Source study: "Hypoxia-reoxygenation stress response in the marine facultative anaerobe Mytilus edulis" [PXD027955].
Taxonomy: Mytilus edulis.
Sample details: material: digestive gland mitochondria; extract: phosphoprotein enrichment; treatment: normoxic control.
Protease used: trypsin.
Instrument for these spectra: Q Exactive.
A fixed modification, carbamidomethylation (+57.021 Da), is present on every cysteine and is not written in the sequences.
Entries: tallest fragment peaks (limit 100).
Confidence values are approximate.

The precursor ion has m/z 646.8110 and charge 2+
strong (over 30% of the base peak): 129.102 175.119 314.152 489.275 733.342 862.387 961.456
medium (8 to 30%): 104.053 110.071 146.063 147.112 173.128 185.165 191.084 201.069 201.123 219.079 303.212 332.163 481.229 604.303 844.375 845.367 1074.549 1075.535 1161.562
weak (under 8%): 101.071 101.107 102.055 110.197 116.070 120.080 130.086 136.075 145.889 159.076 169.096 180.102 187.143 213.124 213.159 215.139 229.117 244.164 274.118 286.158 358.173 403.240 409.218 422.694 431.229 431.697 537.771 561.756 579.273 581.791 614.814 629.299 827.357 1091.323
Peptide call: MSLVEEDGEKR
Probability: 0.99
Formula: C52H89N15O21S
Matched intensity: 80%
Backbone bonds with an ion: 9 of 10
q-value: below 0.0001
Taxon: Mytilus edulis
Measured neutral mass: 1291.607 Da
Order taken from the database: G8-E9
Interpreted peaks: 862.387: y7 | 961.456: y8 | 314.152: b3-H2O | 733.342: y6 | 489.275: y4 | 175.119: y1 | 219.079: b2 | 303.212: y2 | 604.303: y5 | 332.163: b3 | 104.053: immonium M | 1074.549: y9 | 201.069: b2-H2O | 191.084: a2 | 185.165: int. LV-CO | 1161.562: y10 | 201.123: int. SL | 481.229: y8^2+ | 844.375: y7-H2O | 173.128: int. SL-CO | 845.367: y7-NH3 | 229.117: int. VE | 537.771: y9^2+ | 213.159: int. LV | 102.055: immonium E | 422.694: y7-H2O^2+ | 431.697: y7^2+ | 431.229: b4 | 101.107: immonium K | 358.173: y6-H2O^2+